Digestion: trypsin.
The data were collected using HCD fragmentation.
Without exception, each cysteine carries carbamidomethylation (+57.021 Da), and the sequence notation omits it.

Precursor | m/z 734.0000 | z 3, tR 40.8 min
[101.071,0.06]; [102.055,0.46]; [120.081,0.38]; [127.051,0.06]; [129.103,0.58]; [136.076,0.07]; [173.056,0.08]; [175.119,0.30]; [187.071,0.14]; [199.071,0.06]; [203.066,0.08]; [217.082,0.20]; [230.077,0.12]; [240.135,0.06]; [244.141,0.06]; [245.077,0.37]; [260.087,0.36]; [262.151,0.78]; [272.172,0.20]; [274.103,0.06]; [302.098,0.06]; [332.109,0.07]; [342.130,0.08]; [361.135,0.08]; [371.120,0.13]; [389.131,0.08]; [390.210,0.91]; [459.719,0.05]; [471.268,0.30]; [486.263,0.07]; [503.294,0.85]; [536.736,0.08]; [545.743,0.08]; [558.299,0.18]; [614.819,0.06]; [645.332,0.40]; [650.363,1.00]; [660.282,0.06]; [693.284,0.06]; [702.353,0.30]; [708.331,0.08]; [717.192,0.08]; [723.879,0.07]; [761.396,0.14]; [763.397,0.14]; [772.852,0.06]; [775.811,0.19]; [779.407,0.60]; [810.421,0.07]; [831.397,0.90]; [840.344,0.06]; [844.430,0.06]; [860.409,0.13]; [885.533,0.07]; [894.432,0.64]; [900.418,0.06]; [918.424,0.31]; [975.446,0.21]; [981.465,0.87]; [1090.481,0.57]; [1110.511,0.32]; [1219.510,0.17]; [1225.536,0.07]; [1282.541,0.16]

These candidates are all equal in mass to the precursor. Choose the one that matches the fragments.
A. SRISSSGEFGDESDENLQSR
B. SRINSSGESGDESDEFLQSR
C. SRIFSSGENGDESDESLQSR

B, namely SRINSSGESGDESDEFLQSR.

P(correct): 99%
Annotation:
ion	m/z
y1	175.119
y2	262.151
y3	390.210
y4	503.294
y5	650.363
y6	779.407
y7	894.432
y8	981.465
y9	1110.511
y10	1225.536
b2	244.141
b4	471.268
b5	558.299
b6	645.332
b7	702.353
b8	831.397
b9	918.424
b9^2	459.719
b10	975.446
b11	1090.481
b11^2	545.743
b12	1219.510
b15^2	775.811
y4-NH3	486.263
y6-H2O	761.396
b9-H2O	900.418
b11-H2O^2	536.736
b16-H2O^2	840.344
int GD	173.056
int GE	187.071
int ES-H2O	199.071
int SD	203.066
int ES	217.082
int DE	245.077
int SGD	260.087
int SGE	274.103
int GDE	302.098
int DES	332.109
int SSGE	361.135
int ESGD	389.131
imm(Q)	101.071
imm(E)	102.055
imm(F)	120.081